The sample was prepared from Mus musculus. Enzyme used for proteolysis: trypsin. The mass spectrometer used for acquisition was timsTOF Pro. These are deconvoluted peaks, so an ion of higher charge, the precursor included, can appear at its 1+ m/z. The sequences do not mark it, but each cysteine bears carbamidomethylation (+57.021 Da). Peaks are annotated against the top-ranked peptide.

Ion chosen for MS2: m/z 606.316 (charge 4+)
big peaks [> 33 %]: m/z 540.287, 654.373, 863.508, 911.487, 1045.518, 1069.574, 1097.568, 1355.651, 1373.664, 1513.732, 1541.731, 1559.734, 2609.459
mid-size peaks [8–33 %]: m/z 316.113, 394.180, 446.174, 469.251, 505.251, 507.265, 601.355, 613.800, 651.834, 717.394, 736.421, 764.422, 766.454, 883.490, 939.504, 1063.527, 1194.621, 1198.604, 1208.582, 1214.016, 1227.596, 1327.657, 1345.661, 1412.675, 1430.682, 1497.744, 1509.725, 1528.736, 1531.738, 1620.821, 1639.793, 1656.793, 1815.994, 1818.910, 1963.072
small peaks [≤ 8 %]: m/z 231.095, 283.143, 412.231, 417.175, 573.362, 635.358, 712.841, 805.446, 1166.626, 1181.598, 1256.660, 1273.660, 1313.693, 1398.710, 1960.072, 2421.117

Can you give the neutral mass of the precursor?
Computed: 2421.235 Da. Method: (m/z − 1.00728) × 4.

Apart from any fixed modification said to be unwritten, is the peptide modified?
No, none to report.

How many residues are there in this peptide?
20 residues long.

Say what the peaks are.
412.231 [y3] | 469.251 [y4] | 540.287 [y5] | 766.454 [y7] | 863.508 [y8] | 1960.072 [y16] | 316.113 [b3] | 1063.527 [b9] | 613.800 [b10²⁺] | 1373.664 [b11] | 1559.734 [b12] | 1656.793 [b13] | 1045.518 [b9-H2O] | 1208.582 [b10-H2O] | 1355.651 [b11-H2O] | 1541.731 [b12-H2O] | 231.095 [a2] | 1345.661 [a11] | 1531.738 [a12] | 394.180 [AGHQ internal] | 601.355 [PIRPH internal] | 764.422 [PIRPHY internal]

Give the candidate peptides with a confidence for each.
#1 EEGFPIRPHYFWPLLAGHQK, probability 0.99

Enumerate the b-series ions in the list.
b3, b9, b10, b11, b12 and b13.

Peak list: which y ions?
y3, y4, y5, y7, y8 and y16.